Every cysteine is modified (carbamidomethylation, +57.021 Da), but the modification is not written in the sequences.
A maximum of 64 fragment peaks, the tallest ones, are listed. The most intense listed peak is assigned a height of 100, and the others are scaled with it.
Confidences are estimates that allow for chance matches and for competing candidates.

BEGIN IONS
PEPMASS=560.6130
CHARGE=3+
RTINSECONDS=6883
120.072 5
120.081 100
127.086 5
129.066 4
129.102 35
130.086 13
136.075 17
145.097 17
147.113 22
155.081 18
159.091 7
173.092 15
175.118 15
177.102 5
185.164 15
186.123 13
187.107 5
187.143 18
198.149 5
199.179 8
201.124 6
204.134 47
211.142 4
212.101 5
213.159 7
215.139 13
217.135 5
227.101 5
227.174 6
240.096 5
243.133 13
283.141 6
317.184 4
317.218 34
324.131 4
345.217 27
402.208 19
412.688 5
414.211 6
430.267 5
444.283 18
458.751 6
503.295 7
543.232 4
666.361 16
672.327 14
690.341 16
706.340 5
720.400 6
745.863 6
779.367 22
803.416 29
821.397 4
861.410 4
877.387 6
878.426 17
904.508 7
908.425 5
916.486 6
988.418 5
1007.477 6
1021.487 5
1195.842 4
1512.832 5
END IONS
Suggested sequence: ATQGGFSDLHYWIGK
Confidence in the match: 99%
Monoisotopic mass: 1678.8104 Da
Intensity explained: 57%
Backbone bonds with an ion: 9 of 14
Protein: Villin-like (Vill, G5E8C6)
Observed mass: 1678.817 Da
Stretches of unproven order: A1-T2, G4-D8
Peak labels: 120.081 (Imm-F); 129.102 (y1-H2O); 130.086 (y1-NH3); 136.075 (Imm-Y); 145.097 (a2); 147.113 (y1); 155.081 (b2-H2O); 159.091 (Imm-W); 173.092 (b2); 186.123 (y2-H2O); 187.107 (y2-NH3); 204.134 (y2); 283.141 (b3-H2O); 317.218 (y3); 402.208 (y6++); 414.211 (internal LHY); 458.751 (y7++); 503.295 (y4); 666.361 (y5); 690.341 (y12++); 745.863 (y13-NH3++); 803.416 (y6)

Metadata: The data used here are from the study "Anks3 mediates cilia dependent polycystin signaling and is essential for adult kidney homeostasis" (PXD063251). Sampled organism(s): Mus musculus. Sample conditions: strain: Pkd1 flox/flox; Pax8rtTA; TetOCre; material: primary kidney cell culture; extract: anti-Anks3 immunoprecipitate, 75 kDa gel band. The protein sample was treated with trypsin for digestion. Run on Q Exactive Plus.